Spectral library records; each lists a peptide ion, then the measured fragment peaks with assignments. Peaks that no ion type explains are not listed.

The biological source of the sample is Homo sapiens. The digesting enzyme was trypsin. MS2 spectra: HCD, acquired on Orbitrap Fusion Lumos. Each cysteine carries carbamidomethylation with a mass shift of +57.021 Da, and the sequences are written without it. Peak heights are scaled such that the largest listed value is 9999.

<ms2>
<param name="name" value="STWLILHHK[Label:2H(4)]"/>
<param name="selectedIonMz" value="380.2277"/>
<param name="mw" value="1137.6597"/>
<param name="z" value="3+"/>
<moz>159.091 161.092 189.086 288.196 326.214 374.222 374.549 382.757 467.281 475.793 526.319 538.337 651.423</moz>
<i>3323 4972 2218 1254 1292 2920 1419 2484 3551 9999 1604 2349 4575</i>
<assignment>"immonium W" "a2+" "b2+" "y2+" "y5++" "parent-H2O+++" "parent-NH3+++" "y6++" "y7-NH3++" "y7++" "y8++" "y4+" "y5+"</assignment>
</ms2>
Conf.: 0.99